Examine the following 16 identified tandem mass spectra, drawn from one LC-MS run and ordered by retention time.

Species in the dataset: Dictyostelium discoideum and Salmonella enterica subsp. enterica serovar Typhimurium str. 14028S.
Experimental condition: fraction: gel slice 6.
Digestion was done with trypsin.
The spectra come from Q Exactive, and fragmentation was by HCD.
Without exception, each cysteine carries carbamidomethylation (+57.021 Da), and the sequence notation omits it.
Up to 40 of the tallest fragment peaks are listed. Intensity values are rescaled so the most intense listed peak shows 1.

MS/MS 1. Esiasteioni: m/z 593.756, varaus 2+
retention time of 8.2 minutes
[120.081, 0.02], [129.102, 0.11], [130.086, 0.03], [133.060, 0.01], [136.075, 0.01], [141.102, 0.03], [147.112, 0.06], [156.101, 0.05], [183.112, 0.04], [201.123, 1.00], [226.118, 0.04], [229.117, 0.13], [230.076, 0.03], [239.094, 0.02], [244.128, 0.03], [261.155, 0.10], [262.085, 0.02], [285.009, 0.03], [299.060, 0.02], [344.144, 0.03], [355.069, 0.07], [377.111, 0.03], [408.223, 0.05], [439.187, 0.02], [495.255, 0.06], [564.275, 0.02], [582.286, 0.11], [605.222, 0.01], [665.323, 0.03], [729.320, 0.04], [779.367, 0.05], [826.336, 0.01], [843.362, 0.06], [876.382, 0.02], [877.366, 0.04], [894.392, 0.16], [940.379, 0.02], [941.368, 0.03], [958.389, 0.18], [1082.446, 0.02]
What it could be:
#1 DIDNM(ox)SSFNK 0.99
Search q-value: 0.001
Residues the ladder does not order: D1-I2
What each peak is: 120.081 [immonium F], 129.102 [y1-H2O], 130.086 [y1-NH3], 147.112 [y1], 201.123 [a2], 229.117 [b2], 230.076 [internal DN], 244.128 [y2-NH3], 261.155 [y2], 262.085 [internal NM(ox)], 344.144 [b3], 377.111 [internal DNM(ox)], 408.223 [y3], 495.255 [y4], 564.275 [y5-H2O], 582.286 [y5], 605.222 [b5], 665.323 [y6-CH4SO], 729.320 [y6], 779.367 [y7-CH4SO], 826.336 [y7-NH3], 843.362 [y7], 894.392 [y8-CH4SO], 940.379 [y8-H2O], 941.368 [y8-NH3], 958.389 [y8]

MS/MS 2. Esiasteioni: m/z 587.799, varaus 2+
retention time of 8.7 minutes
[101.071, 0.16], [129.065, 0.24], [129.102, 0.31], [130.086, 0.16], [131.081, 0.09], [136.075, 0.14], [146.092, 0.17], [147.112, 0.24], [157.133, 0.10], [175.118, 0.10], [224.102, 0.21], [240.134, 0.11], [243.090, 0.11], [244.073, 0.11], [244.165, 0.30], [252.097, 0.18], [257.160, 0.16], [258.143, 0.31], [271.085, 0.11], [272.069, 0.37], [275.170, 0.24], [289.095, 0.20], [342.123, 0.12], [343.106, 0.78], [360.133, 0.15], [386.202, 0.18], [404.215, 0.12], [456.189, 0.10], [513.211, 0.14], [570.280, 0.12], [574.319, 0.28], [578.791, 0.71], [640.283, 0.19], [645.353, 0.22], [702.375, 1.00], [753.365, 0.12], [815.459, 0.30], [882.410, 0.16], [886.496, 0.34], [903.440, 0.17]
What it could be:
#1 QCALGAGLEQK 0.99
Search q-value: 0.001
Residues the ladder does not order: Q1-C2, G7-L8
What each peak is: 101.071 [a1], 129.065 [internal GA], 129.102 [y1-H2O], 130.086 [y1-NH3], 147.112 [y1], 257.160 [y2-H2O], 258.143 [y2-NH3], 271.085 [b2-H2O], 272.069 [b2-NH3], 275.170 [y2], 289.095 [b2], 342.123 [b3-H2O], 343.106 [b3-NH3], 360.133 [b3], 386.202 [y3-H2O], 404.215 [y3], 456.189 [b4-NH3], 513.211 [b5-NH3], 574.319 [y5], 578.791 [prec-H2O^2], 640.283 [b7-H2O], 645.353 [y6], 702.375 [y7], 753.365 [b8-H2O], 815.459 [y8], 882.410 [b9-H2O], 886.496 [y9]

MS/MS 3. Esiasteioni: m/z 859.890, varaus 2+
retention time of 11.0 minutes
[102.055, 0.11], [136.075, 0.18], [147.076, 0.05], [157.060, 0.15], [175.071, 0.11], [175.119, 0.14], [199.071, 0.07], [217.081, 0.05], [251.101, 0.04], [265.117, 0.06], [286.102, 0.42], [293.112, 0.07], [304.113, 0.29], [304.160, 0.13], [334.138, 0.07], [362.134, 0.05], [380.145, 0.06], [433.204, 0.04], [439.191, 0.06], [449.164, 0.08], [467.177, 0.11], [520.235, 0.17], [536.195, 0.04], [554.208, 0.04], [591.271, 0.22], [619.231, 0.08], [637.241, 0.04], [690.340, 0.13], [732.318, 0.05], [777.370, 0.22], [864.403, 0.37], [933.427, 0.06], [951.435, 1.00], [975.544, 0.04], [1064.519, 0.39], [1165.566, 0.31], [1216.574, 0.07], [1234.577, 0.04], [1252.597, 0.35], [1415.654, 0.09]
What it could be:
#1 SSEYSTLSSSVASEER 0.99
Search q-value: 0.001
Residues the ladder does not order: none
What each peak is: 102.055 [immonium E], 136.075 [immonium Y], 147.076 [a2], 157.060 [b2-H2O], 175.071 [b2], 175.119 [y1], 199.071 [internal SE-H2O], 217.081 [internal SE], 251.101 [internal YS], 265.117 [internal EY-CO], 286.102 [b3-H2O], 293.112 [internal EY], 304.113 [b3], 304.160 [y2], 362.134 [internal SEY-H2O], 380.145 [internal SEY], 433.204 [y3], 449.164 [b4-H2O], 467.177 [b4], 520.235 [y4], 536.195 [b5-H2O], 554.208 [b5], 591.271 [y5], 637.241 [b6-H2O], 690.340 [y6], 777.370 [y7], 864.403 [y8], 933.427 [y9-H2O], 951.435 [y9], 1064.519 [y10], 1165.566 [y11], 1234.577 [y12-H2O], 1252.597 [y12], 1415.654 [y13]

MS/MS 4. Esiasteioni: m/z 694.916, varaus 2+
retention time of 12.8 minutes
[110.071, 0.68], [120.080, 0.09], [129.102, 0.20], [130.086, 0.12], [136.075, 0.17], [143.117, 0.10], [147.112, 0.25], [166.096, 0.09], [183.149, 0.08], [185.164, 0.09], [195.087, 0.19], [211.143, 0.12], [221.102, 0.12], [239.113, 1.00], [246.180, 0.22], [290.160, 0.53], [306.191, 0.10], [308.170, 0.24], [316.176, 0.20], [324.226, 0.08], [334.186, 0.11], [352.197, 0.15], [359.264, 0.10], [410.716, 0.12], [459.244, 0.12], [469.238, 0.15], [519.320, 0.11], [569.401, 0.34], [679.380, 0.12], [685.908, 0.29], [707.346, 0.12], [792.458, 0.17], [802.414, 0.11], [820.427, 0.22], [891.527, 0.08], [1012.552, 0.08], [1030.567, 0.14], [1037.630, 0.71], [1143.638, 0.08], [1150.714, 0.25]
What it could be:
#1 HTLPGSNLPIIVK 0.99
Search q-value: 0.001
Residues the ladder does not order: H1-T2, P4-N7
What each peak is: 110.071 [immonium H], 129.102 [y1-H2O], 130.086 [y1-NH3], 147.112 [y1], 183.149 [internal LP-CO], 211.143 [internal LP], 221.102 [b2-H2O], 239.113 [b2], 246.180 [y2], 324.226 [internal LPI], 334.186 [b3-H2O], 352.197 [b3], 359.264 [y3], 410.716 [b8^2], 459.244 [b9^2], 469.238 [internal PGSNL], 519.320 [y10^2], 569.401 [y5], 685.908 [prec-H2O^2], 707.346 [b7], 802.414 [b8-H2O], 820.427 [b8], 1012.552 [b10-H2O], 1030.567 [b10], 1037.630 [y10], 1143.638 [b11], 1150.714 [y11]

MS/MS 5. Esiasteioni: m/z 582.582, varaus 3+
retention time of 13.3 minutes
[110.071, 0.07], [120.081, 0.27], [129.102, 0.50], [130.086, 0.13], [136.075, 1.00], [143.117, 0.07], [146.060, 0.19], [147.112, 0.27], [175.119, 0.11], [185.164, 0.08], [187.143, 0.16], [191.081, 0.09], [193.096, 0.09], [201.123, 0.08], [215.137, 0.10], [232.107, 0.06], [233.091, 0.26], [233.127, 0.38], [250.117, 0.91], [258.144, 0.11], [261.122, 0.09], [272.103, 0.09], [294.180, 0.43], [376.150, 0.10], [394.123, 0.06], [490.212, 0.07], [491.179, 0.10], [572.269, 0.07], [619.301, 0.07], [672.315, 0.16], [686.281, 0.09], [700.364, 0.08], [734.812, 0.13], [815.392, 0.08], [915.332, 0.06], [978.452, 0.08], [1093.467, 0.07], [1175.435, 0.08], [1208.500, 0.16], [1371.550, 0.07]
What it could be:
#1 NYPYDDYDKYDFK 0.99
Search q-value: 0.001
Residues the ladder does not order: N1-Y2, Y10-D11
What each peak is: 120.081 [immonium F], 129.102 [y1-H2O], 130.086 [y1-NH3], 136.075 [immonium Y], 147.112 [y1], 233.127 [internal YP-CO], 250.117 [a2], 261.122 [internal YP], 294.180 [y2], 376.150 [internal PYD], 394.123 [internal YDD], 490.212 [y11^3], 572.269 [y4], 686.281 [y10^2], 700.364 [y5], 734.812 [y11^2], 815.392 [y6], 978.452 [y7], 1093.467 [y8], 1208.500 [y9], 1371.550 [y10]

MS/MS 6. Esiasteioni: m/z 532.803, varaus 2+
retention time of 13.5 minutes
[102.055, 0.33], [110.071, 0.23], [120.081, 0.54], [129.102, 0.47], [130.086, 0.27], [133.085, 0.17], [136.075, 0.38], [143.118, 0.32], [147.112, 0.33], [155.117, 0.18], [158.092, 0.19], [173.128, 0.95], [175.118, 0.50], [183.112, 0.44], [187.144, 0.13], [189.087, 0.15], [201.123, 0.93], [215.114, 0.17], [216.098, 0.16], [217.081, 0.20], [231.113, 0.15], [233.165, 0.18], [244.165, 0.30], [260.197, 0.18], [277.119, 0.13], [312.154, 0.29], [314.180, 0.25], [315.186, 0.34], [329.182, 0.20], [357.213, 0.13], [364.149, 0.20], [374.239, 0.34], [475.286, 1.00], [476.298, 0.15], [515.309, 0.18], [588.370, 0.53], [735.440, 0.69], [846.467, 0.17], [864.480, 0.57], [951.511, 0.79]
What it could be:
#1 LSEFITNLK 0.99
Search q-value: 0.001
Residues the ladder does not order: none
What each peak is: 102.055 [immonium E], 120.081 [immonium F], 129.102 [y1-H2O], 130.086 [y1-NH3], 147.112 [y1], 173.128 [a2], 183.112 [b2-H2O], 189.087 [internal SE-CO], 201.123 [b2], 216.098 [internal TN], 217.081 [internal SE], 260.197 [y2], 277.119 [internal EF], 312.154 [b3-H2O], 329.182 [internal ITN], 357.213 [y3-NH3], 364.149 [internal SEF], 374.239 [y3], 475.286 [y4], 588.370 [y5], 735.440 [y6], 846.467 [y7-H2O], 864.480 [y7], 951.511 [y8]

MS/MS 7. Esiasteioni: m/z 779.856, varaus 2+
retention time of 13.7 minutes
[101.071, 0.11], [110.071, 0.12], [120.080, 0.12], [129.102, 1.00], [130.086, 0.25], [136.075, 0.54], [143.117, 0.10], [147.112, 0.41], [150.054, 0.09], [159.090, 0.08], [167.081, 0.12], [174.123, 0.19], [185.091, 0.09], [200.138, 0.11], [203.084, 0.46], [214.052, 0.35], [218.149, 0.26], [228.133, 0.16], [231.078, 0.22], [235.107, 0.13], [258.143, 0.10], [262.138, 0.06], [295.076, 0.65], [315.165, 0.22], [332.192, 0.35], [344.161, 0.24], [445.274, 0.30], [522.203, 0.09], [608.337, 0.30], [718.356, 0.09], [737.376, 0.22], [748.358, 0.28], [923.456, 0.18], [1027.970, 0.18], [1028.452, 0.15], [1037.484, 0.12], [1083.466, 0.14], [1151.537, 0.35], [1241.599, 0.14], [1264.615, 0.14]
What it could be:
#1 M(ox)M(ox)LNNWEYLNAK 0.99
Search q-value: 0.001
Residues the ladder does not order: none
What each peak is: 129.102 [y1-H2O], 130.086 [y1-NH3], 136.075 [immonium Y], 147.112 [y1], 159.090 [immonium W], 200.138 [y2-H2O], 218.149 [y2], 228.133 [internal LN], 231.078 [b2-CH4SO], 295.076 [b2], 315.165 [y3-NH3], 332.192 [y3], 344.161 [b3-CH4SO], 445.274 [y4], 522.203 [b4], 608.337 [y5], 737.376 [y6], 923.456 [y7], 1151.537 [y9], 1264.615 [y10]

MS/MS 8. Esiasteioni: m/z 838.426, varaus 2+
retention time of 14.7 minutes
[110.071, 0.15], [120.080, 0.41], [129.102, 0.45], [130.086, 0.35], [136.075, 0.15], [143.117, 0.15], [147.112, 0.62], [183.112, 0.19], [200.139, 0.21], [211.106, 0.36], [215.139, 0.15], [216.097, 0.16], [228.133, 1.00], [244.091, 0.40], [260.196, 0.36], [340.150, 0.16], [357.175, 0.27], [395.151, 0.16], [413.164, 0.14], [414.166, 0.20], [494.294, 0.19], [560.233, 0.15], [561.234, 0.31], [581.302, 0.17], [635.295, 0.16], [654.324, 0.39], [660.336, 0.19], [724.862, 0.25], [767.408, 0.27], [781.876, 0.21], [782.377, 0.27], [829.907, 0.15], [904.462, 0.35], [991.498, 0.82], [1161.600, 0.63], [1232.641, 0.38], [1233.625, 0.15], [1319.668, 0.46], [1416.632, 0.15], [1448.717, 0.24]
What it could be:
#1 LNESAGLSHLCSFIK 0.99
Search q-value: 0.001
Residues the ladder does not order: G6-L7
What each peak is: 110.071 [immonium H], 120.080 [immonium F], 129.102 [y1-H2O], 130.086 [y1-NH3], 147.112 [y1], 200.139 [a2], 211.106 [b2-NH3], 216.097 [internal SAG], 228.133 [b2], 244.091 [internal NE], 260.196 [y2], 340.150 [b3-NH3], 357.175 [b3], 494.294 [y4], 581.302 [y10^2], 635.295 [b12^2], 654.324 [y5], 660.336 [y12^2], 724.862 [y13^2], 767.408 [y6], 781.876 [y14^2], 782.377 [y14^2 13C], 829.907 [prec-NH3^2], 904.462 [y7], 991.498 [y8], 1161.600 [y10], 1232.641 [y11], 1319.668 [y12], 1448.717 [y13]

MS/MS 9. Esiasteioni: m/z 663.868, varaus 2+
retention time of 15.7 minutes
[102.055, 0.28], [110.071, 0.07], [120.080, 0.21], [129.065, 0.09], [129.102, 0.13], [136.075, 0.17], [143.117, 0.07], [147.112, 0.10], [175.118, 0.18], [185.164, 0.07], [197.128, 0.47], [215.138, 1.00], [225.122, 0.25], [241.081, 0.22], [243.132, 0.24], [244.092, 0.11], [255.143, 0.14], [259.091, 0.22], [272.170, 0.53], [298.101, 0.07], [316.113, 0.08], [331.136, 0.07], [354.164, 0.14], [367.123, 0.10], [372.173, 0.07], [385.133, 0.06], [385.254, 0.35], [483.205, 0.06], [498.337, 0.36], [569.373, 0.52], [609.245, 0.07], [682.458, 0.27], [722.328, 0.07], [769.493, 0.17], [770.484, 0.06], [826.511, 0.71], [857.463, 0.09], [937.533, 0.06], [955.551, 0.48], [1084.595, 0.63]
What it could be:
#1 EIEEGSLALLPR 0.99
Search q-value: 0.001
Residues the ladder does not order: E1-I2
What each peak is: 102.055 [a1], 175.118 [y1], 215.138 [a2], 225.122 [b2-H2O], 241.081 [internal EE-H2O], 243.132 [b2], 255.143 [y2-NH3], 259.091 [internal EE], 272.170 [y2], 298.101 [internal EEG-H2O], 316.113 [internal EEG], 354.164 [b3-H2O], 372.173 [b3], 385.254 [y3], 483.205 [b4-H2O], 498.337 [y4], 569.373 [y5], 682.458 [y6], 769.493 [y7], 826.511 [y8], 937.533 [y9-H2O], 955.551 [y9], 1084.595 [y10]

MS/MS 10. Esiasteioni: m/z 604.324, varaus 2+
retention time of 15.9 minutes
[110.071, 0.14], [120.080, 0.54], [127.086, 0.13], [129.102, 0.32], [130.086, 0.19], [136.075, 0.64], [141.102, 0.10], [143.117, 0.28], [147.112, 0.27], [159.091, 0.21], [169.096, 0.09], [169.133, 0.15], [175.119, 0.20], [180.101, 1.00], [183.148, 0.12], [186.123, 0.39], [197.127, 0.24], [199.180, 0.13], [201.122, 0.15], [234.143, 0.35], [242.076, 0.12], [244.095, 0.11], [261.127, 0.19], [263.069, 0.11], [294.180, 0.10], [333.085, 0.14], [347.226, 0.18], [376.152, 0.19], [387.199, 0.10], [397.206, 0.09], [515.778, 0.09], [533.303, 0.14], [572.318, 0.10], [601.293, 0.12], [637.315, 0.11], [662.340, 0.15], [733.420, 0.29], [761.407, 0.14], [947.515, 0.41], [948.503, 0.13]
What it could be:
#1 LM(ox)DVSLWISK 0.99
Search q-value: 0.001
Residues the ladder does not order: L1-M2, S5-L6
What each peak is: 129.102 [y1-H2O], 130.086 [y1-NH3], 147.112 [y1], 159.091 [immonium W], 197.127 [b2-CH4SO], 234.143 [y2], 261.127 [b2], 347.226 [y3], 376.152 [b3], 387.199 [internal SLW], 533.303 [y4], 572.318 [prec-CH4SO^2], 733.420 [y6], 947.515 [y8]

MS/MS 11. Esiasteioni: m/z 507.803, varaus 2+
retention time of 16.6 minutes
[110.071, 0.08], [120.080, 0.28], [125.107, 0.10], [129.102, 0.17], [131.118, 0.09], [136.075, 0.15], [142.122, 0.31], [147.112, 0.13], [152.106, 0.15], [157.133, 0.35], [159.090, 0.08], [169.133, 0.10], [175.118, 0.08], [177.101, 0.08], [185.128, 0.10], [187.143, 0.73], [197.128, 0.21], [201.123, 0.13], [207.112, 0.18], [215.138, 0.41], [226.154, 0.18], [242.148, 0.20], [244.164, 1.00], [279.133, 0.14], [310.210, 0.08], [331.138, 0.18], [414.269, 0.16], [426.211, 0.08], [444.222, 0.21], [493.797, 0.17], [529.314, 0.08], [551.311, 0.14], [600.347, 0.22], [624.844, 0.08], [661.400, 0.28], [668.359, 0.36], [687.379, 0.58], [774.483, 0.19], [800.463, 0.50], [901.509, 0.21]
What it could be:
#1 LTISWGLPK 0.99
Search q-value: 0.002
Residues the ladder does not order: G6-L7
What each peak is: 129.102 [y1-H2O], 147.112 [y1], 159.090 [immonium W], 187.143 [a2], 197.128 [b2-H2O], 201.123 [internal IS], 215.138 [b2], 226.154 [y2-H2O], 244.164 [y2], 310.210 [b3-H2O], 331.138 [internal SWG], 414.269 [y4], 444.222 [internal ISWG], 600.347 [y5], 687.379 [y6], 800.463 [y7], 901.509 [y8]

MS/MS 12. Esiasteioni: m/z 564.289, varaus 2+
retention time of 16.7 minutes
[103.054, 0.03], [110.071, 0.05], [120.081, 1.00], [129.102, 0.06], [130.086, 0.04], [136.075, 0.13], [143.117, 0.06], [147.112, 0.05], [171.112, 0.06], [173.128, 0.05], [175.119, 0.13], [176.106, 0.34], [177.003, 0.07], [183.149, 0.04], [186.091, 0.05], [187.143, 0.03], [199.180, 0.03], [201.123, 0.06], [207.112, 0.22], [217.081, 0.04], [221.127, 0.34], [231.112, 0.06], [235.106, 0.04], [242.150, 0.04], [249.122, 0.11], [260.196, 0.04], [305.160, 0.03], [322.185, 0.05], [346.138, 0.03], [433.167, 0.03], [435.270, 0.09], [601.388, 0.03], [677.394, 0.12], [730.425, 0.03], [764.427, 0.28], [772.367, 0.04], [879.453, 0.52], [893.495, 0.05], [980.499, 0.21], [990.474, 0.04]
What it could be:
#1 FTDSLELFR 0.99
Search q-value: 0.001
Residues the ladder does not order: L5-E6
What each peak is: 120.081 [immonium F], 173.128 [internal SL-CO], 175.119 [y1], 201.123 [internal SL], 217.081 [internal TD], 221.127 [a2], 231.112 [b2-H2O], 249.122 [b2], 305.160 [y2-NH3], 322.185 [y2], 346.138 [b3-H2O], 433.167 [b4-H2O], 435.270 [y3], 677.394 [y5], 764.427 [y6], 879.453 [y7], 980.499 [y8]

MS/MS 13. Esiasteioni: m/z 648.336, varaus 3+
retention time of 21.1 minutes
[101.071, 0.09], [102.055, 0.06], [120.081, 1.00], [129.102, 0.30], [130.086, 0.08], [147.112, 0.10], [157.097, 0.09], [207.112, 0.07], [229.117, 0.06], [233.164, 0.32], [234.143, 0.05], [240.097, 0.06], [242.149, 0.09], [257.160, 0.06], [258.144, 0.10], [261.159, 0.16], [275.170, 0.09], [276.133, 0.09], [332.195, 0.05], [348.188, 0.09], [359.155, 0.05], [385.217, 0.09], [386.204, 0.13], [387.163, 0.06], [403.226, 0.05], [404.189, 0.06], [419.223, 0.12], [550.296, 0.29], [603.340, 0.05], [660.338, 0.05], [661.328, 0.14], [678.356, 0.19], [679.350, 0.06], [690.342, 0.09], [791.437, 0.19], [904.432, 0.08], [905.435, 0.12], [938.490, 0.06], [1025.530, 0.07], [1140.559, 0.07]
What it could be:
#1 IFATEQLDSFLQFQQK 0.99
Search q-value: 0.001
Residues the ladder does not order: I1-F2, T4-Q6, S9-F10
What each peak is: 101.071 [immonium Q], 102.055 [immonium E], 120.081 [immonium F], 129.102 [y1-H2O], 130.086 [y1-NH3], 147.112 [y1], 229.117 [internal LD], 233.164 [a2], 242.149 [internal QL], 257.160 [y2-H2O], 258.144 [y2-NH3], 261.159 [b2], 275.170 [y2], 276.133 [internal QF], 332.195 [b3], 348.188 [internal SFL], 359.155 [internal TEQ], 385.217 [y3-H2O], 386.204 [y3-NH3], 403.226 [y3], 404.189 [internal QFQ], 550.296 [y4], 661.328 [y5-NH3], 678.356 [y5], 690.342 [b6], 791.437 [y6], 1025.530 [y8], 1140.559 [y9]

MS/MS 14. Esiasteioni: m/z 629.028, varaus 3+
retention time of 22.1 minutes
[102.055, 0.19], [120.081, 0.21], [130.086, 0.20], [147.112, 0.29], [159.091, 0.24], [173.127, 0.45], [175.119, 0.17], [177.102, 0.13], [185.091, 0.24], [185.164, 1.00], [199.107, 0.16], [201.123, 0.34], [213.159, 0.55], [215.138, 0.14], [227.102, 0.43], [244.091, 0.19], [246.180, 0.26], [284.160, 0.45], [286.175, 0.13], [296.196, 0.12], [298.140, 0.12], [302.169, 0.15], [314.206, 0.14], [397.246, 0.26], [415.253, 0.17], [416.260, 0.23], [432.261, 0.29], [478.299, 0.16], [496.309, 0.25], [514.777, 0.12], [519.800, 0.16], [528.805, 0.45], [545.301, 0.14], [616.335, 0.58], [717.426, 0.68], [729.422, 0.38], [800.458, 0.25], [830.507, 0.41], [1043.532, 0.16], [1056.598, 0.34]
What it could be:
#1 LVTTVLSDPELTALWVK 0.99
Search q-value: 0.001
Residues the ladder does not order: L1-V2, V5-D8, P9-E10, T12-L14
What each peak is: 102.055 [immonium E], 130.086 [y1-NH3], 147.112 [y1], 159.091 [immonium W], 173.127 [internal VT-CO], 185.164 [a2], 199.107 [internal PE-CO], 201.123 [internal VT], 213.159 [b2], 215.138 [internal LT], 227.102 [internal PE], 246.180 [y2], 284.160 [internal VTT-H2O], 286.175 [internal LTA], 296.196 [b3-H2O], 302.169 [internal VTT], 314.206 [b3], 397.246 [b4-H2O], 415.253 [b4], 432.261 [y3], 496.309 [b5-H2O], 519.800 [y9-H2O^2], 528.805 [y9^2], 717.426 [y6], 830.507 [y7], 1056.598 [y9]

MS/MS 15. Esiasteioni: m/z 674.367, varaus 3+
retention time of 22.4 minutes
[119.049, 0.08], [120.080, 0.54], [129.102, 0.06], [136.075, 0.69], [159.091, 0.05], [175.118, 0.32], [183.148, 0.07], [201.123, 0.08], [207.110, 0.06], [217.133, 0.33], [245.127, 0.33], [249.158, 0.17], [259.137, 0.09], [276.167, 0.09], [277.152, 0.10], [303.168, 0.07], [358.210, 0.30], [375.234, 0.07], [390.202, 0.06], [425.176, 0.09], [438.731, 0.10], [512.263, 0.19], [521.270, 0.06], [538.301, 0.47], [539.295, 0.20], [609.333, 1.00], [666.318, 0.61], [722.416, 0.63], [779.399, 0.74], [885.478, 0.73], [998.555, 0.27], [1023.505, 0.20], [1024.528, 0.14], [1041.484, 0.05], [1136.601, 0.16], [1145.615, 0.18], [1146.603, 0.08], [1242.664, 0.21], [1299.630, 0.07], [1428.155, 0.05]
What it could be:
#1 TAHDLQIPFLYLAYVTR 0.99
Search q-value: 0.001
Residues the ladder does not order: T1-D4, L5-Q6
What each peak is: 120.080 [immonium F], 136.075 [immonium Y], 175.118 [y1], 201.123 [internal VT], 217.133 [internal PF-CO], 245.127 [internal PF], 249.158 [internal LY-CO], 259.137 [y2-NH3], 276.167 [y2], 277.152 [internal LY], 358.210 [y3-NH3], 375.234 [y3], 390.202 [b7^2], 425.176 [b4], 438.731 [b8^2], 512.263 [b9^2], 521.270 [y4-NH3], 538.301 [y4], 609.333 [y5], 666.318 [b6], 722.416 [y6], 779.399 [b7], 885.478 [y7], 998.555 [y8], 1136.601 [b10], 1145.615 [y9], 1242.664 [y10]

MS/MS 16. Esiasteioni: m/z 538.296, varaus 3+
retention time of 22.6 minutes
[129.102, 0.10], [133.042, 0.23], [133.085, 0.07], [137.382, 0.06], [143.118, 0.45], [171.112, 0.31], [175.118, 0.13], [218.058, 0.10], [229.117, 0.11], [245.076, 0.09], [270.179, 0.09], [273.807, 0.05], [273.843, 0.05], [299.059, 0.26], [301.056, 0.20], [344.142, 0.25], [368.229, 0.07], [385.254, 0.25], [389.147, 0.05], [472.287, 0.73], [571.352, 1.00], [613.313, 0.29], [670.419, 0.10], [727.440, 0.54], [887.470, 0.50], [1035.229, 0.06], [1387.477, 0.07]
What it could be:
#1 GLVEDVICGVVSPLR 0.99
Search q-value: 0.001
Residues the ladder does not order: G1-L2, E4-V6, P13-L14
What each peak is: 133.042 [immonium C(cam)], 143.118 [a2], 171.112 [b2], 175.118 [y1], 218.058 [internal CG], 229.117 [internal VE], 245.076 [internal ED], 270.179 [b3], 344.142 [internal VED], 368.229 [y3-NH3], 385.254 [y3], 472.287 [y4], 571.352 [y5], 613.313 [b6], 670.419 [y6], 727.440 [y7], 887.470 [y8]